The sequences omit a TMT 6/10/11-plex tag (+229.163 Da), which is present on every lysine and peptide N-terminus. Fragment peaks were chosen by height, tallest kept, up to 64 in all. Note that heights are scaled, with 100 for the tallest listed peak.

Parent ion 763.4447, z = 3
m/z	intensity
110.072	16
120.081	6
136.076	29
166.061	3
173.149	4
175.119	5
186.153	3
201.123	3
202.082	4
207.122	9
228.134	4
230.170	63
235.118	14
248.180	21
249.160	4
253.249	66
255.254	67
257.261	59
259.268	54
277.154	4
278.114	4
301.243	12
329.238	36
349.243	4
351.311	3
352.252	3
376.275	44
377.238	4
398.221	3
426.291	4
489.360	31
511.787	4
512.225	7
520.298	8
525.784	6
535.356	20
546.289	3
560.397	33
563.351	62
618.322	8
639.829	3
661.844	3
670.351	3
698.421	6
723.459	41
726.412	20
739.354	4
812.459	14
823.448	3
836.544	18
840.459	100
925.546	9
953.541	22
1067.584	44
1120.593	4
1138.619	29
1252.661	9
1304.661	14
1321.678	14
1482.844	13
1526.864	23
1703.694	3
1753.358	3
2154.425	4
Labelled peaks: 376.275 (y1), 489.360 (y2), 560.397 (y3), 723.459 (y4), 836.544 (y5), 329.238 (b1), 426.291 (b2), 563.351 (b3), 726.412 (b4), 840.459 (b5), 953.541 (b6), 1067.584 (b7), 1138.619 (b8), 1252.661 (b9), 670.351 (b10++), 525.784 (b7-NH3++), 618.322 (b9-NH3++), 1321.678 (b10-H2O), 661.844 (b10-NH3++), 301.243 (a1), 535.356 (a3), 698.421 (a4), 812.459 (a5), 925.546 (a6), 201.123 (int(SI)), 202.082 (int(NS)), 207.122 (int(PH-CO)), 228.134 (int(NL)), 235.118 (int(PH)), 249.160 (int(IY-CO)), 277.154 (int(IY)), 278.114 (int(YN)), 512.225 (int(PHYN)), 739.354 (int(PHYNLN)), 110.072 (imm(H)), 136.076 (imm(Y)), 230.170 (cleaved tag)
Proposed sequence: VPHYNLNANSIIYALK
ID confidence: 99%
Modifications: only the fixed ones
Elemental formula: C101[13C]8H172N24[15N]2O27
Monoisotopic mass: 2287.3094 Da
Precursor mass error: +1.2 ppm
Explained intensity: 66%
Bonds covered: 15 of 15
Neutral mass: 2287.312 Da
Cleavage: one end was not made by the enzyme
Order not shown by the fragments: none

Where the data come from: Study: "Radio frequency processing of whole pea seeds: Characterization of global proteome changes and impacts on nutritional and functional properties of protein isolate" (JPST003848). The sample is from Lathyrus oleraceus subsp. oleraceus. Sample details: material: seed protein isolate. Proteolysis: trypsin. Spectrometer: Q Exactive.